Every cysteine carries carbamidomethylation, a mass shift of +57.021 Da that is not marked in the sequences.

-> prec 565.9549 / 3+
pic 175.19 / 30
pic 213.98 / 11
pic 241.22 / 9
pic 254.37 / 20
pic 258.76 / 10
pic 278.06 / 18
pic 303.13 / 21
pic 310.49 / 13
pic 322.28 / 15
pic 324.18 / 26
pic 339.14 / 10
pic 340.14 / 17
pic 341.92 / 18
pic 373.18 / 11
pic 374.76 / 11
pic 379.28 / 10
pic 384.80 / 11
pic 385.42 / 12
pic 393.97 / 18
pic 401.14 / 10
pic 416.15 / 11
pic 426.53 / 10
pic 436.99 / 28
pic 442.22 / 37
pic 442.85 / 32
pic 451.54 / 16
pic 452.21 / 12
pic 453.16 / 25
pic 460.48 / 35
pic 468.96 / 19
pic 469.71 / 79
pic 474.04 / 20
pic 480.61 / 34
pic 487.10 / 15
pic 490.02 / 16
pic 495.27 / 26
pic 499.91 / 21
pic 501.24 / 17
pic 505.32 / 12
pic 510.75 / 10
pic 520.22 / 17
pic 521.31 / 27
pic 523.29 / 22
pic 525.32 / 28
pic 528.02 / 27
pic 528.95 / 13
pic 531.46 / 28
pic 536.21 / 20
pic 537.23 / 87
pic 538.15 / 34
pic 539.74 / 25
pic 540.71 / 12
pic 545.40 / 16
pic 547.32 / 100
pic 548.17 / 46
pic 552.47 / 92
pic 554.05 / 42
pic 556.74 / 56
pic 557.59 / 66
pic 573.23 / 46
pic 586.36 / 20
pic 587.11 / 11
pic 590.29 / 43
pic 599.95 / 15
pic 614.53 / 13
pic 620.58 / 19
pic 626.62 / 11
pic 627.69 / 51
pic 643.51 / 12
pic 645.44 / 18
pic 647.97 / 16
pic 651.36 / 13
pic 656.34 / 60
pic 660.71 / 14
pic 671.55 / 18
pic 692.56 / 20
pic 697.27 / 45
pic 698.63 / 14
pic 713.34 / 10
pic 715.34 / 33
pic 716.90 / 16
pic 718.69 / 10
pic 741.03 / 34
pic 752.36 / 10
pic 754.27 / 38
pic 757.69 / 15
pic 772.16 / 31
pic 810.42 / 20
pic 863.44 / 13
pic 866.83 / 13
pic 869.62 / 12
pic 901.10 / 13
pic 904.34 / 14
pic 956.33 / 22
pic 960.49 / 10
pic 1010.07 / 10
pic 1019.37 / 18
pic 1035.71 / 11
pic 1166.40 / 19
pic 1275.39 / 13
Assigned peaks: {"y1": 175.19, "y4": 442.22, "y5": 573.23, "y8++": 453.16, "y12++": 698.63, "y14+++": 547.32, "b5": 545.40, "b8++": 469.71, "b9++": 505.32, "b11++": 627.69, "b12++": 656.34}
Putative IDs:
- GSRPM(+15.99)VFFANMGPLR | 0.99
PTMs: oxidation on M5 | Chemical formula: C75H118N22O19S2 | Monoisotopic mass: 1694.8385 Da | Error: +2.6 ppm | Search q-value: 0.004 | From protein: Methylmalonyl-CoA mutase (Amuc_1984, B2UNS9) | Species: Akkermansia muciniphila | Order not fixed by the main ion series: S2-R3, P4-M5, V6-F7, P13-L14

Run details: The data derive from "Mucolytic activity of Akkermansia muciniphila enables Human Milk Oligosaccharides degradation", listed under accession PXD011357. Taxon: Akkermansia muciniphila ATCC BAA-835. The study asks whether Akkermansia muciniphila can grow on human milk and degrade human milk oligosaccharides using its mucin-degrading enzymes. Label-free proteomics compared cells grown in basal medium with purified mucin (15 h) against cells grown with 10% human milk (48 h), with 4 biological replicates each and each gel lane cut into three slices. Sample conditions: strain: Muc T (ATCC BAA-835); material: cells; genotype: wild type; medium: basal medium with 0.5% purified mucin; time: 15 h. For digestion, trypsin was used. Spectra were recorded on LTQ Orbitrap using CID fragmentation. Low-resolution MS/MS; allow 0.5 m/z on fragment masses.